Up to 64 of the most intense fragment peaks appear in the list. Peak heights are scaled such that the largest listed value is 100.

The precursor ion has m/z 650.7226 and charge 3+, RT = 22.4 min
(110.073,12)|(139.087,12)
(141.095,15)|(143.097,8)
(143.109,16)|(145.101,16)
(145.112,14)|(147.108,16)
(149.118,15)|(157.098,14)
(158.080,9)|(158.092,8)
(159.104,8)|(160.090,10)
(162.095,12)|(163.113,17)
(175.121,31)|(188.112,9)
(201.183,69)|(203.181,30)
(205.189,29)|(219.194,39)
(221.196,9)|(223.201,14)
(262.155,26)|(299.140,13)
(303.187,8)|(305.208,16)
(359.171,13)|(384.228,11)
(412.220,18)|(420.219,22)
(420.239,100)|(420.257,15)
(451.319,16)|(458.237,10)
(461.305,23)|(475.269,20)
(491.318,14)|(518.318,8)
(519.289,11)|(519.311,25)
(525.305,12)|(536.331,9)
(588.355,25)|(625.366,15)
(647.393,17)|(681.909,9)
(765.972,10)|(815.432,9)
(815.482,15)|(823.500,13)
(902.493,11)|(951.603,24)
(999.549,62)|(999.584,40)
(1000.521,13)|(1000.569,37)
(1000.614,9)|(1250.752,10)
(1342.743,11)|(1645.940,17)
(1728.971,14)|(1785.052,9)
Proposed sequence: [iTRAQ8plex]-DVK[iTRAQ8plex]PSNILVNSR - 0.99
Elemental formula: C71[13C]14H148N24[15N]2O25 | Calculated mass: 1949.1519 Da | Precursor mass error: -3.1 ppm
Marked peaks: 420.239 is b1, 999.549 is y9, 175.121 is y1, 262.155 is y2, 519.311 is b2, 588.355 is y5, 951.603 is b3, 475.269 is y4, 412.220 is internal PSNI, 625.366 is b6^2+, 815.482 is y7, 491.318 is a2, 359.171 is y3-NH3, 525.305 is internal PSNIL, 902.493 is y8, 458.237 is y4-NH3, 765.972 is y11^2+, 681.909 is b7^2+, 158.092 is y1-NH3

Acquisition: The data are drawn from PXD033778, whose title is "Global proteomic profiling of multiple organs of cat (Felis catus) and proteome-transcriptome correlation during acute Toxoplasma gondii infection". organism=Felis catus. The sample: time: 7 days post-infection. Proteolysis: trypsin. These spectra were measured on TripleTOF 5600.